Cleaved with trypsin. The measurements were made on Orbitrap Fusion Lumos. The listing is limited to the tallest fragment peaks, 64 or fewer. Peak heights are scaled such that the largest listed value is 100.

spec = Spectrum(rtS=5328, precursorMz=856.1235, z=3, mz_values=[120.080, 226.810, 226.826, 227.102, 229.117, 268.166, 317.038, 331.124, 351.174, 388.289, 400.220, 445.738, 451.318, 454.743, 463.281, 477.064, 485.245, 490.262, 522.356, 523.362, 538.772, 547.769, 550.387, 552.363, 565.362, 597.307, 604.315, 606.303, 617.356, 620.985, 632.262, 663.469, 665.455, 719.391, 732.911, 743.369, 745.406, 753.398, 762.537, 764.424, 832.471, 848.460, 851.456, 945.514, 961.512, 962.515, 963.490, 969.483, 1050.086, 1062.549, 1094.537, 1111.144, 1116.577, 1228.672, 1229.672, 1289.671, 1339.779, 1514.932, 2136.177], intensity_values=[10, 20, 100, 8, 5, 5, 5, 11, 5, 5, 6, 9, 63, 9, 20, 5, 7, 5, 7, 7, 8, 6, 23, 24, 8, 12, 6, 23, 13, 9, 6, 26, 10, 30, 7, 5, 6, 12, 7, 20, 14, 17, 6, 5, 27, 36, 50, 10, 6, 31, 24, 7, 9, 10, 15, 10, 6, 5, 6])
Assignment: [+304.2071]-GTPGFSGADLANLVNEAALFAAR (prob. 90%)
Mods: a TMTpro tag on the N-terminus
Formula: C108[13C]7H181N29[15N]2O35
Mass error: -1.0 ppm
Matched intensity: 16%
Backbone bonds with an ion: 6 of 22
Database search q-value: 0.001
Observed mass: 2565.349 Da
Stretches of unproven order: G1-T2, P3-G4, G7-D9, L10-N15, E16-R23
Assigned peaks: 120.08 imm. F | 463.28 b2 | 617.36 b4 | 764.42 b5 | 848.46 y8 | 851.46 b6 | 961.51 b8-H2O | 1094.54 b9